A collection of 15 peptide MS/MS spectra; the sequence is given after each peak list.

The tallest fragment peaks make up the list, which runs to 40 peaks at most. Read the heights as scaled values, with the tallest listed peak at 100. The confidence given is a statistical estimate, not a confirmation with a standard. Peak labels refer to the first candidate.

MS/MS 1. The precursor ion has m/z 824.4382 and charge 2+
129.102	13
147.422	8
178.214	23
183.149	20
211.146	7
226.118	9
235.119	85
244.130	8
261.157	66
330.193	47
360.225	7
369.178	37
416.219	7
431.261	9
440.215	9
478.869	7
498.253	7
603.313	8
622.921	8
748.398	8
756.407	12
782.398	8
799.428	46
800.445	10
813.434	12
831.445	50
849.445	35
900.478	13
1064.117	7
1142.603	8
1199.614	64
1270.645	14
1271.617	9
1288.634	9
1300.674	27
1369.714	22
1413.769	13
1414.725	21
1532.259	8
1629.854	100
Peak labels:
b2	235.119
y2	261.157
y12	1199.614
b3-18	330.193
y8	799.428
int PVGD	369.178
b8	849.445
y13	1300.674
b14-18	1369.714
int PL-28	183.149
b13-18	1270.645
y9	900.478
y1-18	129.102
y14	1413.769
y4	431.261
int PVGDA	440.215
b7	748.398
y6	603.313
y11	1142.603
y8-17	782.398
y2-17	244.130
y3	360.225
int PLTGE	498.253
b8-18^2+	416.219
int PL	211.146
Likeliest peptide: HPLTGELTPVGDAVNK [near certain]
Modified residues: none | Elemental formula: C72H118N20O24 | Precursor neutral mass: 1646.862 Da

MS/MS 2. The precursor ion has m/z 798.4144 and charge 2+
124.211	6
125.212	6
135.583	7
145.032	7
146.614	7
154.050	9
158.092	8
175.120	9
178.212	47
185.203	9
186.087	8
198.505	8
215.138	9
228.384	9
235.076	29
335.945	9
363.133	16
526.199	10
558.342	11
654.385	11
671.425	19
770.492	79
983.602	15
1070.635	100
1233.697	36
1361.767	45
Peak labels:
y10	1070.635
y7	770.492
y12	1361.767
y11	1233.697
b2	235.076
y6	671.425
b3	363.133
y9	983.602
y5	558.342
b4	526.199
y1	175.120
y1-17	158.092
Likeliest peptide: SM[Oxidation]QYSNVVINLVGR [near certain]
Modified residues: oxidation on M2 | Elemental formula: C68H114N20O22S | Precursor neutral mass: 1594.814 Da

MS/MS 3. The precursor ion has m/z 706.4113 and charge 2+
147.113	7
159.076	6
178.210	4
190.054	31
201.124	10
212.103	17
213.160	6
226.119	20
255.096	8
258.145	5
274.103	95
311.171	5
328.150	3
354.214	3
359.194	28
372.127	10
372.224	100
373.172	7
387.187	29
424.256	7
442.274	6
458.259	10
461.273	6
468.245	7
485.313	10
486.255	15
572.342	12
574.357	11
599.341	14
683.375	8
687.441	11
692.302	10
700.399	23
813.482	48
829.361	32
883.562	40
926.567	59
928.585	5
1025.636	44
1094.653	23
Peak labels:
y3	372.224
b3	274.103
y8	926.567
y7	813.482
y9	1025.636
b4	387.187
a4	359.194
y6	700.399
int PQ	226.119
b5	486.255
b6	599.341
y5	572.342
a5	458.259
int SL	201.124
y4	485.313
y6-17	683.375
b5-18	468.245
y1	147.113
b2	159.076
int IV	213.160
y2-17	258.145
y3-18	354.214
Likeliest peptide: TGDIVLIQSLPQK [near certain]
Modified residues: none | Elemental formula: C63H110N16O20 | Precursor neutral mass: 1410.808 Da

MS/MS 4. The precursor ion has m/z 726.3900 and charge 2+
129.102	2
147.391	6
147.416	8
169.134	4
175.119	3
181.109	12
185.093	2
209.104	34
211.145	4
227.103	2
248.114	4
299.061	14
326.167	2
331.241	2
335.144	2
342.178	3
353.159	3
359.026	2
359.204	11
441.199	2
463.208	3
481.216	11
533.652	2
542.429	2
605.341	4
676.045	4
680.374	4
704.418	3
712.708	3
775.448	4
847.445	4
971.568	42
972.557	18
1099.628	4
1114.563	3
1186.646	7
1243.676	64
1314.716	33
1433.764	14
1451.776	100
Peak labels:
precursor	1451.776
y12	1243.676
y9	971.568
b2	209.104
y13	1314.716
a2	181.109
b5	481.216
y3	359.204
y10	1099.628
y7	775.448
y5	605.341
b3-18	248.114
b9	847.445
b5-18	463.208
y1	175.119
y3-17	342.178
b4	353.159
b4-18	335.144
int PS	185.093
Likeliest peptide: HAGSQPVAVFVPSR [near certain]
Modified residues: none | Elemental formula: C65H102N20O18 | Precursor neutral mass: 1450.765 Da

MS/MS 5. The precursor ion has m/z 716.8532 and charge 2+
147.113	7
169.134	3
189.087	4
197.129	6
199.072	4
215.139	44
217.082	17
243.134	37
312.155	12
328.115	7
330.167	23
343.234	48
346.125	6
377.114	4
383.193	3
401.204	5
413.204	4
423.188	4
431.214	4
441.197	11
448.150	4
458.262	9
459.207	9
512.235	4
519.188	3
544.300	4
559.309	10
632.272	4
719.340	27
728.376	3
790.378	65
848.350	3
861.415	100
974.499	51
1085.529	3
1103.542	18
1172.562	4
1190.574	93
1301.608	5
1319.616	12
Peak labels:
y8	861.415
y11	1190.574
y7	790.378
y9	974.499
y3	343.234
a2	215.139
b2	243.134
y6	719.340
b3	330.167
y10	1103.542
int ES	217.082
y12	1319.616
b3-18	312.155
b4-18	441.197
y5	559.309
b4	459.207
y4	458.262
y1	147.113
int ESE-18	328.115
int ESE	346.125
int PV	197.129
int SELA	401.204
y12-18	1301.608
y11-18	1172.562
int ES-28	189.087
int ES-18	199.072
int TDPV	413.204
int C[Carbamidomethyl]TD	377.114
int AC[Carbamidomethyl]TD	448.150
y8^2+	431.214
int PV-28	169.134
y10-18	1085.529
Likeliest peptide: LESELAAC[Carbamidomethyl]TDPVK [near certain]
Modified residues: carbamidomethylation on C8 | Elemental formula: C60H101N15O23S | Precursor neutral mass: 1431.692 Da

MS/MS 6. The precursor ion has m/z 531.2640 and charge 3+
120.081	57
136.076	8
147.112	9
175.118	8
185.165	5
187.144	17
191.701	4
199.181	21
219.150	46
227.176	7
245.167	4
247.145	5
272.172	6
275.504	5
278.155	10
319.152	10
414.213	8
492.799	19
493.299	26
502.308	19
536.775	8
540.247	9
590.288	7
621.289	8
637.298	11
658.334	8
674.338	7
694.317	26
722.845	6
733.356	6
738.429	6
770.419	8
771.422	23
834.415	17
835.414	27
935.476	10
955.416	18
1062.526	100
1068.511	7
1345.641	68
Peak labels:
y13	1345.641
imm F	120.081
a2	219.150
y2	278.155
y9	935.476
y1	147.112
y10^2+	536.775
y14^2+	722.845
b2	247.145
Likeliest peptide: FVGTDHSSDGVVLMK [very likely]
Modified residues: none | Elemental formula: C69H110N18O23S | Precursor neutral mass: 1590.770 Da

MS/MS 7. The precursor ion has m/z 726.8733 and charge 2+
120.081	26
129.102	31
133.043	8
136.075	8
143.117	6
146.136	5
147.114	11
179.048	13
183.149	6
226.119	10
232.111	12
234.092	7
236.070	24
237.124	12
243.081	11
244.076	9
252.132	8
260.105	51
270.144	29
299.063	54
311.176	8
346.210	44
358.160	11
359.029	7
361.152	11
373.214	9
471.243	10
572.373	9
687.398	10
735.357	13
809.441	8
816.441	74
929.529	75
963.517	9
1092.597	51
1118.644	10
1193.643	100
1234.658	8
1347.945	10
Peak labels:
y10	1193.643
y8	929.529
y7	816.441
y9	1092.597
b2	260.105
y3	346.210
y1-18	129.102
a2	232.111
int IED	358.160
b3	361.152
y1	147.114
int IEDL	471.243
y6	687.398
y5	572.373
imm C(cam)	133.043
imm Y	136.075
Likeliest peptide: VC[Carbamidomethyl]TYIEDLIAQK [near certain]
Modified residues: carbamidomethylation on C2 | Elemental formula: C64H105N15O21S | Precursor neutral mass: 1451.732 Da

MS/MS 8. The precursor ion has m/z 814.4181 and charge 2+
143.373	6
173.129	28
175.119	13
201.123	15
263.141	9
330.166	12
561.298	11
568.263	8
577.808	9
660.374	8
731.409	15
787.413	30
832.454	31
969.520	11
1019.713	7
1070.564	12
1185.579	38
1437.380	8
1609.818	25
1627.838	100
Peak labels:
precursor	1627.838
y11	1185.579
y8	832.454
a2	173.129
y7	731.409
b2	201.123
y1	175.119
y10	1070.564
b3	330.166
y5	561.298
y9	969.520
y6	660.374
Likeliest peptide: SIELDTHTAVGSLER [near certain]
Modified residues: none | Elemental formula: C68H114N20O26 | Precursor neutral mass: 1626.822 Da

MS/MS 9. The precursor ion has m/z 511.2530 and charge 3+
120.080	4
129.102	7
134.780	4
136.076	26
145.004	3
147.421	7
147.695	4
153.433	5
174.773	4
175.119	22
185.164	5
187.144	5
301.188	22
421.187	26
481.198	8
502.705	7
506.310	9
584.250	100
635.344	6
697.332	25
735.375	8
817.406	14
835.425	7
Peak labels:
y4	584.250
y3	421.187
imm Y	136.076
y5	697.332
y1	175.119
b7-18	817.406
b7	835.425
imm F	120.080
Likeliest peptide: KIFSEETLYMDR [very likely]
Modified residues: none | Elemental formula: C68H106N16O22S | Precursor neutral mass: 1530.737 Da

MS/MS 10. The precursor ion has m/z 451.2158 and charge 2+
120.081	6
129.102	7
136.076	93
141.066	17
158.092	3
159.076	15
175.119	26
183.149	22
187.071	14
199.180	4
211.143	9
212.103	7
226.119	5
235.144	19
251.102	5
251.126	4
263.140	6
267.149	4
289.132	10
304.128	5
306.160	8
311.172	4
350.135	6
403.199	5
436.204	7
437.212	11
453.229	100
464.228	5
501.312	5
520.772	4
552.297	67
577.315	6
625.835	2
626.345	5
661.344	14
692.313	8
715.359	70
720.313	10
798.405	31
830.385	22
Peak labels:
y3	453.229
imm Y	136.076
y5	715.359
y4	552.297
y1	175.119
y6	830.385
int YV-28	235.144
a2	159.076
b2	187.071
y2-17	289.132
y2	306.160
y3-17	436.204
imm F	120.081
int YV	263.140
b3	350.135
y1-17	158.092
Likeliest peptide: ADYVFMR [near certain]
Modified residues: none | Elemental formula: C41H60N10O11S | Precursor neutral mass: 900.417 Da

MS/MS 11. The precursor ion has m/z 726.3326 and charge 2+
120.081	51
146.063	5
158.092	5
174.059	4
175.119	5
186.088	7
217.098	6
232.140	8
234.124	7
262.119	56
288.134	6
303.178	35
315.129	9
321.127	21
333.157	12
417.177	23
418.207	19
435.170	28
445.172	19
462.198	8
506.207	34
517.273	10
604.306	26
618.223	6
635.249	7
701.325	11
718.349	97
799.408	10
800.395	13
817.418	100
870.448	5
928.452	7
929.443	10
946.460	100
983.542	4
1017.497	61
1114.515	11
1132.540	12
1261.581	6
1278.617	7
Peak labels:
y9	946.460
y8	817.418
y7	718.349
y10	1017.497
int FN	262.119
imm F	120.081
y3	303.178
b4	506.207
b3	435.170
y6	604.306
b2	321.127
y4	418.207
y8-17	800.395
int FNA	333.157
y11-17	1114.515
y7-17	701.325
y5	517.273
y8-18	799.408
int NAE	315.129
y2	232.140
int FNAE	462.198
y9-18	928.452
y12	1278.617
int FN-28	234.124
int NA	186.088
b5	635.249
y12-17	1261.581
b5-17	618.223
y1-17	158.092
a1	146.063
y1	175.119
b1	174.059
Likeliest peptide: [Acetyl]-MFNAEVNSVDAGR [near certain]
Modified residues: acetylation on the N-terminus | Elemental formula: C60H94N18O22S | Precursor neutral mass: 1450.651 Da

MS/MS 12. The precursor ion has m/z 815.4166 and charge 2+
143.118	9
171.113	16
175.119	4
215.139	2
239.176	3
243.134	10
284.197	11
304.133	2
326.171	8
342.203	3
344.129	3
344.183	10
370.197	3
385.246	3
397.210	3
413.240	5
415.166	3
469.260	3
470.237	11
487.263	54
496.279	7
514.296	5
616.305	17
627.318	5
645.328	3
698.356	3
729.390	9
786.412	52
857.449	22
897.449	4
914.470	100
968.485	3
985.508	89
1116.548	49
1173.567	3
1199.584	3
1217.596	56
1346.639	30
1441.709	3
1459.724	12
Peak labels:
y9	914.470
y10	985.508
y12	1217.596
y4	487.263
y7	786.412
y11	1116.548
y13	1346.639
y8	857.449
y5	616.305
b2	171.113
y14	1459.724
b3	284.197
y4-17	470.237
int LE	243.134
int LET	344.183
y6	729.390
a2	143.118
int LET-18	326.171
b5-18	496.279
b6-18	627.318
b4	413.240
y1	175.119
y9-17	897.449
y12-18	1199.584
b6	645.328
y14-18	1441.709
int VLE	342.203
y10-17	968.485
b7-18	698.356
a4	385.246
int GLEP	397.210
int TMA	304.133
int LE-28	215.139
Likeliest peptide: AVLETMAGAGLEPTNR [near certain]
Modified residues: none | Elemental formula: C68H116N20O24S | Precursor neutral mass: 1628.819 Da

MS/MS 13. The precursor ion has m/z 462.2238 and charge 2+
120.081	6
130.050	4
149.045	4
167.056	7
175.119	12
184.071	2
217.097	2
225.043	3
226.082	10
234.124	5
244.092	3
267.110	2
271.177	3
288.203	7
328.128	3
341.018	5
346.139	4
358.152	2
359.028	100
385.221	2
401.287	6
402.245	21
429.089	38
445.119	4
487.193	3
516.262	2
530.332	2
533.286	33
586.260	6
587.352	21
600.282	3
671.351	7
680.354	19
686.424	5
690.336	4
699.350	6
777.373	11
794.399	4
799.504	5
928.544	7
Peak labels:
y4	533.286
y3	402.245
y5	680.354
y1	175.119
y6-17	777.373
b2-18	226.082
y2	288.203
imm F	120.081
b1	130.050
y6	794.399
b2	244.092
y2-17	271.177
y3-17	385.221
y4-17	516.262
Likeliest peptide: [Acetyl]-SNFMNLR [near certain]
Modified residues: acetylation on the N-terminus | Elemental formula: C39H62N12O12S | Precursor neutral mass: 922.433 Da

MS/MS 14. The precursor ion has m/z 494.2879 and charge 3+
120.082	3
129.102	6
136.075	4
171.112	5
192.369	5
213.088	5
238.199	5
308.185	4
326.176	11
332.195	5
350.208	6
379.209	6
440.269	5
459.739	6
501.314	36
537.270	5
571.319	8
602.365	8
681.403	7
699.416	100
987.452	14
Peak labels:
y6	699.416
y4	501.314
b6-18^2+	326.176
y5	602.365
y6-18	681.403
y1-18	129.102
y6^2+	350.208
Likeliest peptide: QKVDTPLPTPTRK [very likely]
Modified residues: none | Elemental formula: C65H113N19O20 | Precursor neutral mass: 1479.842 Da

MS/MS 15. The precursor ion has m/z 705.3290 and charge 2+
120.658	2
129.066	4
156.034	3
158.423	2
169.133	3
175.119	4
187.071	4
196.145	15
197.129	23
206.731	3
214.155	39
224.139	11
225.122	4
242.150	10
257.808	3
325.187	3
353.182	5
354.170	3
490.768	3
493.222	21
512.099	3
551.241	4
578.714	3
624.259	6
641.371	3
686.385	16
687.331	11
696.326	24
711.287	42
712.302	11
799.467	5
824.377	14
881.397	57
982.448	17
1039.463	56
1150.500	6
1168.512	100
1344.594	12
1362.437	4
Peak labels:
y11	1168.512
y8	881.397
y10	1039.463
y6	711.287
a2	214.155
precursor-18^2+	696.326
y4	493.222
y9	982.448
y7	824.377
b2-18	224.139
b2	242.150
y5	624.259
y11-18	1150.500
b3-18	353.182
b2-17	225.122
y1	175.119
int EG	187.071
b3-17	354.170
Likeliest peptide: QIEGTGLSMSAC[Carbamidomethyl]R [near certain]
Modified residues: carbamidomethylation on C12 | Elemental formula: C55H96N18O21S2 | Precursor neutral mass: 1408.643 Da

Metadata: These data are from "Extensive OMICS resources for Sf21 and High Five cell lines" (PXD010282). The study's record names Spodoptera frugiperda and Trichoplusia ni. Protein cleavage by trypsin. Peaks come from MaxQuant's processed lists, in which most multiply charged fragments are given as 1+.